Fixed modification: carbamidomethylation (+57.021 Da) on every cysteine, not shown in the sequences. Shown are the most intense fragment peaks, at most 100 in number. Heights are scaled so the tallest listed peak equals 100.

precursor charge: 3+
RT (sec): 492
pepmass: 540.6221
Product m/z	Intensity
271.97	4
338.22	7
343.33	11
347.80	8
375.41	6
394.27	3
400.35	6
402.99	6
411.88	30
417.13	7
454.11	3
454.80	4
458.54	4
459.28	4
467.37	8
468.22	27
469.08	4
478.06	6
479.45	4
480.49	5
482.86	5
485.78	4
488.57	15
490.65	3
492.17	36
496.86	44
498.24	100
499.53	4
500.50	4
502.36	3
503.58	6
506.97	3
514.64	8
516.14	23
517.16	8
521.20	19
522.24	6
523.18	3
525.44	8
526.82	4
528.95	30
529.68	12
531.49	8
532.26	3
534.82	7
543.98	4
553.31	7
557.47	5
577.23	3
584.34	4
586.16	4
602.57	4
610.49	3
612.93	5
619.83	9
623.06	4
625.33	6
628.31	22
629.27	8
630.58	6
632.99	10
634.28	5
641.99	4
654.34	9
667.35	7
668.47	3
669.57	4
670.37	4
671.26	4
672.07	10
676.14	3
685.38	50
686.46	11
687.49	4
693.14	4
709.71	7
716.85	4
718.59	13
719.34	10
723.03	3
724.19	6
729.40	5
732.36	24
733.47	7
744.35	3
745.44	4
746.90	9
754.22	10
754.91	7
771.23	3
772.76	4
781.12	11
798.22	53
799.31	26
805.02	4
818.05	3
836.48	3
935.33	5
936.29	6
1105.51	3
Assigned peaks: 343.33 [y6^2]; 411.88 [y7^2]; 468.22 [b8^2]; 488.57 [y13^3 or b9-17^2]; 492.17 [b13^3]; 496.86 [b9^2]; 498.24 [b4-18]; 516.14 [b4]; 517.16 [b4 M+1]; 628.31 [y5]; 629.27 [y5 M+1]; 685.38 [y6]; 686.46 [y6 M+1]; 732.36 [y13^2]; 798.22 [b7]; 799.31 [b7 M+1]; 935.33 [b8]
Rank 1: RPYVPGQHGPNNRK (confidence 99%)
Calculated monoisotopic mass: 1618.8441 Da
Precursor error: +0.3 ppm
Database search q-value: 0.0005
Protein: Small ribosomal subunit protein uS4 (rpsD, A0A2T5IR70)
Location: 29-42
Observed mass: 1618.844 Da
Order not shown by the fragments: P2-V4, P5-Q7, P10-R13

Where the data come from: The sample material stems from Trichococcus patagoniensis. Conditions of this sample: strain: DSM 18806T; material: cells; treatment: growth at 30 °C; extract: French press lysate, in-gel tryptic digest; fraction: gel slice d. Enzymatic digestion was performed using trypsin. Instrument = LTQ Orbitrap; fragmentation = CID. Low-resolution MS/MS; allow 0.5 m/z on fragment masses.